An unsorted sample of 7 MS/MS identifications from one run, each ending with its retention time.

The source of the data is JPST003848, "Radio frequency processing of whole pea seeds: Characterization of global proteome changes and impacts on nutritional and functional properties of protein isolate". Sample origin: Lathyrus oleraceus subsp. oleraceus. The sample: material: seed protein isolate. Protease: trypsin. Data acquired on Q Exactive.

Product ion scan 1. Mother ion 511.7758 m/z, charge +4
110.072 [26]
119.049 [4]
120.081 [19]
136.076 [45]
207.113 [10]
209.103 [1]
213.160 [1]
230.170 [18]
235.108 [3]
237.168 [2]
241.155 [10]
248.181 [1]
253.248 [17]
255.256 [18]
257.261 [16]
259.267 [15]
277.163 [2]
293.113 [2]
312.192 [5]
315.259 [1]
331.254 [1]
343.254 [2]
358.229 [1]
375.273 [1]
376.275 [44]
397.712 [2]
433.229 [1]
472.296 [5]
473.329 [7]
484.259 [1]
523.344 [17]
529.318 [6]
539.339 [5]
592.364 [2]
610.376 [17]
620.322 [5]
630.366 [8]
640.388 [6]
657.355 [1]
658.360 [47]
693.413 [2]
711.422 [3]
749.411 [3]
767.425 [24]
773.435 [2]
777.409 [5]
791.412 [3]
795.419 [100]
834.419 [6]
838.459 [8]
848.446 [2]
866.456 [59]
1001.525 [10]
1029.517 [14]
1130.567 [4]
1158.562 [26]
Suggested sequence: [TMT6plex]-LEGEHAYEIYSFK[TMT6plex], 99%
Annotation: Imm-H 110.072 | Imm-F 120.081 | Imm-Y 136.076 | int(AY-CO) 207.113 | int(HA) 209.103 | tag ion 230.170 | int(AY) 235.108 | int(YE) 293.113 | a1 315.259 | b1 343.254 | y1 376.275 | b2 472.296 | y2 523.344 | b3 529.318 | y3-H2O 592.364 | y3 610.376 | a4 630.366 | b4 658.360 | a5 767.425 | y4 773.435 | b5-H2O 777.409 | b5 795.419 | a6 838.459 | b6-H2O 848.446 | b6 866.456 | a7 1001.525 | b7 1029.517 | a8 1130.567 | b8 1158.562
Retention time: 55.3 min

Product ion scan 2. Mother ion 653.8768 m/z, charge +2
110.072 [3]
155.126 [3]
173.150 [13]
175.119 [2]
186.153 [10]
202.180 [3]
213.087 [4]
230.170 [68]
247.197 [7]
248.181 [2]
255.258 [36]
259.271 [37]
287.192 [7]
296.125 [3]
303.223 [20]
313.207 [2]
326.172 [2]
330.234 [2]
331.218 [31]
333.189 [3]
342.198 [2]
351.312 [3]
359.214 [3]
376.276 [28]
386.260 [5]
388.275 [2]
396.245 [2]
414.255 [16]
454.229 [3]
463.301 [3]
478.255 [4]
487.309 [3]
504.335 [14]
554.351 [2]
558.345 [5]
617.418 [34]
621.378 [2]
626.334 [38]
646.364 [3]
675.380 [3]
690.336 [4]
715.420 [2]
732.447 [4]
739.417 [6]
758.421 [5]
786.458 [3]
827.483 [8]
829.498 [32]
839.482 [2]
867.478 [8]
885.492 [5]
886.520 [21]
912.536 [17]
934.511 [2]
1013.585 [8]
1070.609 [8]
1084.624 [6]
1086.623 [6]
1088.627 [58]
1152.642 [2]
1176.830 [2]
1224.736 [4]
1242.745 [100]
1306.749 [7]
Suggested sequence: [TMT6plex]-TM[Oxidation]PDLQK[TMT6plex], 99%
Annotation: tag ion 230.170 | a1 303.223 | int(PDL) 326.172 | b1 331.218 | y1 376.276 | b2-CH4SO 414.255 | int(PDLQ) 454.229 | b2 478.255 | y2-NH3 487.309 | y2 504.335 | y3 617.418 | b4-CH4SO 626.334 | b4 690.336 | y4-NH3 715.420 | y4 732.447 | b5-CH4SO 739.417 | y5 829.498 | b6-CH4SO 867.478 | y6-CH4SO 912.536 | precursor 1306.749
Retention time: 35.2 min

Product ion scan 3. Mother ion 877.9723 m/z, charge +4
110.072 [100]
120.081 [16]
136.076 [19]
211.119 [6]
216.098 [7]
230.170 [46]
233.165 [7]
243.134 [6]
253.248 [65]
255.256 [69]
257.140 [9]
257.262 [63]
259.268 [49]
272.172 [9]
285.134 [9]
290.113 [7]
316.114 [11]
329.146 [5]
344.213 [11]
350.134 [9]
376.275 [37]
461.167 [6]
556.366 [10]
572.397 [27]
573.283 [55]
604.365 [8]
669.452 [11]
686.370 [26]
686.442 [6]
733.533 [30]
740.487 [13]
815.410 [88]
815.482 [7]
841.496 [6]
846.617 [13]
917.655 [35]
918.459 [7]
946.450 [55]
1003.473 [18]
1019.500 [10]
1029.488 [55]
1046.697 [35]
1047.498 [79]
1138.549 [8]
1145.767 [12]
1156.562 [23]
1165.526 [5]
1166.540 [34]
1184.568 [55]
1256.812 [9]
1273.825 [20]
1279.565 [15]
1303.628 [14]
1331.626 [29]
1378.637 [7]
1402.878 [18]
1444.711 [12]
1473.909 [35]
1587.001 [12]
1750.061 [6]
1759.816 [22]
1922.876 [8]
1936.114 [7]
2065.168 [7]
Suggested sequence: [TMT6plex]-NNDLEMTHFIEGEYLAEQVEAIK[TMT6plex]K[TMT6plex], 99%
Annotation: Imm-H 110.072 | Imm-F 120.081 | Imm-Y 136.076 | tag ion 230.170 | int(LE) 243.134 | int(HF-CO) 257.140 | int(HF) 285.134 | int(EGE) 316.114 | int(AEQ) 329.146 | b1 344.213 | int(GEY) 350.134 | y1 376.275 | b3 573.283 | b4 686.370 | y2 733.533 | b5 815.410 | y3 846.617 | y4 917.655 | a6 918.459 | b6 946.450 | a7 1019.500 | b7-H2O 1029.488 | y5 1046.697 | b7 1047.498 | y6 1145.767 | a8 1156.562 | b8-H2O 1166.540 | b8 1184.568 | y7 1273.825 | a9 1303.628 | b9 1331.626 | y8 1402.878 | b10 1444.711 | y9 1473.909 | y10 1587.001 | y11 1750.061 | b13 1759.816 | b14 1922.876 | y13 1936.114 | y14 2065.168
Retention time: 75.6 min

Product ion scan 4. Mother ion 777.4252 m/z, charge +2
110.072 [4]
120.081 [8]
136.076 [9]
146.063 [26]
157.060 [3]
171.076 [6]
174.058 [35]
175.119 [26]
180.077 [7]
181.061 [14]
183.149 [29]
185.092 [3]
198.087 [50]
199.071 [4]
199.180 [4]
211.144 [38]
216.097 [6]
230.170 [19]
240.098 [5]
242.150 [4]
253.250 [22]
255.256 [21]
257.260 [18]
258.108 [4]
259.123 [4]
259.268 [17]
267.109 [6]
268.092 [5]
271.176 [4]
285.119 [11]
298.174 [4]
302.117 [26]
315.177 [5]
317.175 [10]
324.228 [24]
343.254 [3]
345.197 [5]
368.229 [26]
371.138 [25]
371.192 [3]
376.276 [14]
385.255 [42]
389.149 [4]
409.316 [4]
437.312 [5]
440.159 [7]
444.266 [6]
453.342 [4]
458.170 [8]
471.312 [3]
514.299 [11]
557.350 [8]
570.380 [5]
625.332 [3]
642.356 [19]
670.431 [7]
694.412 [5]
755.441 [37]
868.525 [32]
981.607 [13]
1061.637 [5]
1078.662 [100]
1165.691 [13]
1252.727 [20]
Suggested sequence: [Acetyl]-MQSSPLLLQEPIR, 99%
Annotation: a1 146.063 | b1 174.058 | y1 175.119 | int(PL-CO) 183.149 | int(SP) 185.092 | int(QS-H2O) 198.087 | int(PL) 211.144 | int(QS) 216.097 | int(QE-H2O) 240.098 | int(LQ) 242.150 | int(QE) 258.108 | y2-NH3 271.176 | int(SPL) 298.174 | b2 302.117 | int(PLL) 324.228 | y3-NH3 368.229 | b3-H2O 371.138 | int(LQE) 371.192 | y3 385.255 | b3 389.149 | int(PLLL) 437.312 | b4-H2O 458.170 | y4 514.299 | y5-NH3 625.332 | y5 642.356 | int(PLLLQE) 694.412 | y6 755.441 | y7 868.525 | y8 981.607 | y9-NH3 1061.637 | y9 1078.662 | y10 1165.691 | y11 1252.727
Retention time: 75.0 min

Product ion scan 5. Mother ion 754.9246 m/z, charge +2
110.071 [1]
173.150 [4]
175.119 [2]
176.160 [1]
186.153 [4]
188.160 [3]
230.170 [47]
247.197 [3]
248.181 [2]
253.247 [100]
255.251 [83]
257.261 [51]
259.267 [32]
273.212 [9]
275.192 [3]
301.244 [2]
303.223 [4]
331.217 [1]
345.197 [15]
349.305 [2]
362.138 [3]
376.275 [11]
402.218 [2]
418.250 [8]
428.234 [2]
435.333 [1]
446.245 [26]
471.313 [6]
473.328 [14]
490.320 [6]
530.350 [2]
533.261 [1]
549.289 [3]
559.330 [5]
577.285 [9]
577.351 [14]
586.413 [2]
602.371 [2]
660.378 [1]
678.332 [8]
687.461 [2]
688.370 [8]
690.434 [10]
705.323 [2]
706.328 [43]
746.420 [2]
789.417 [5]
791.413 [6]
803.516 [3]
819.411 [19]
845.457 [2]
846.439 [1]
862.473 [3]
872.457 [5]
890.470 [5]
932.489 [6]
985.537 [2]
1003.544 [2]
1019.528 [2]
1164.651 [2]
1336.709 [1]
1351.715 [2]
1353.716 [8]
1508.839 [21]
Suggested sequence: [TMT6plex]-DTMEIISNK[TMT6plex], 99%
Annotation: tag ion 230.170 | b1 345.197 | int(TME) 362.138 | y1 376.275 | a2 418.250 | b2-H2O 428.234 | b2 446.245 | y2 490.320 | a3 549.289 | b3 577.285 | y3 577.351 | a4 678.332 | y4 690.434 | b4 706.328 | a5 791.413 | y5 803.516 | b5 819.411 | b6 932.489 | b7 1019.528 | y8 1164.651 | precursor 1508.839
Retention time: 50.4 min

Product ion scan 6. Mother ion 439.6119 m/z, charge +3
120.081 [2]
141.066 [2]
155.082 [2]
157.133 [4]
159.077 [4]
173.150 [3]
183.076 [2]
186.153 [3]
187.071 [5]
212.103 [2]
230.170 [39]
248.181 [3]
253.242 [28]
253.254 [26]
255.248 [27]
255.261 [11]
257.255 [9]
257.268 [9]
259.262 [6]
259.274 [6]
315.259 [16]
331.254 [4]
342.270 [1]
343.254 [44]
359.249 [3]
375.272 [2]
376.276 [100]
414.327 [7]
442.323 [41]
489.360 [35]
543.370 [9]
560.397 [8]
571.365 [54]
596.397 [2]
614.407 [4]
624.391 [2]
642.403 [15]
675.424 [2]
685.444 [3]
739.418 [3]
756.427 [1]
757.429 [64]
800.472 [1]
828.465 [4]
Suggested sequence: [TMT6plex]-LVEADALK[TMT6plex], 99%
Annotation: int(AD-CO) 159.077 | int(AD) 187.071 | tag ion 230.170 | a1 315.259 | b1 343.254 | y1-NH3 359.249 | y1 376.276 | a2 414.327 | b2 442.323 | y2 489.360 | a3 543.370 | y3 560.397 | b3 571.365 | a4 614.407 | b4-H2O 624.391 | b4 642.403 | y4 675.424 | b5-H2O 739.418 | b5 757.429 | a6 800.472 | b6 828.465
Retention time: 52.0 min

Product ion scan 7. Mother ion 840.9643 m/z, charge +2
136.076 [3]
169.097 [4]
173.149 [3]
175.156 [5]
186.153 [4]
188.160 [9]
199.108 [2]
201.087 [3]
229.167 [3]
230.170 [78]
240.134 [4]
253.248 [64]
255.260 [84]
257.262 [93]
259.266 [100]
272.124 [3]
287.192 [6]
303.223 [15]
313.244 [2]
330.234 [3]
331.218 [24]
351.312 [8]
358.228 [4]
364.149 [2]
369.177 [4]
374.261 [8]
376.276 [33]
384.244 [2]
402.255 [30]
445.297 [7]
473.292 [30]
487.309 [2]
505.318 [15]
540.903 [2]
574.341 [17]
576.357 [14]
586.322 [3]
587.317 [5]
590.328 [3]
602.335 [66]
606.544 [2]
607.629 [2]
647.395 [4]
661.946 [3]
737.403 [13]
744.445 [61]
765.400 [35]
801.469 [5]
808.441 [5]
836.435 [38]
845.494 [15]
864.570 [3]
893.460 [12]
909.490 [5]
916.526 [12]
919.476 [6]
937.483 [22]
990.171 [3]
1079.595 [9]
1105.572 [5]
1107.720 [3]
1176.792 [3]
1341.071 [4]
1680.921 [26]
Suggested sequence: [TMT6plex]-TAAEYATPAAEK[TMT6plex], 99%
Annotation: Imm-Y 136.076 | int(PA) 169.097 | int(TP) 199.108 | int(AE) 201.087 | tag ion 230.170 | int(PAA) 240.134 | int(AAE) 272.124 | a1 303.223 | b1 331.218 | int(AEY) 364.149 | int(PAAE) 369.177 | a2 374.261 | y1 376.276 | b2-H2O 384.244 | b2 402.255 | a3 445.297 | b3 473.292 | y2-H2O 487.309 | y2 505.318 | a4 574.341 | y3 576.357 | b4 602.335 | y4 647.395 | a5 737.403 | y5 744.445 | b5 765.400 | a6 808.441 | b6 836.435 | y6 845.494 | a7 909.490 | y7 916.526 | b7-H2O 919.476 | b7 937.483 | y8 1079.595 | b9 1105.572 | precursor 1680.921
Retention time: 38.7 min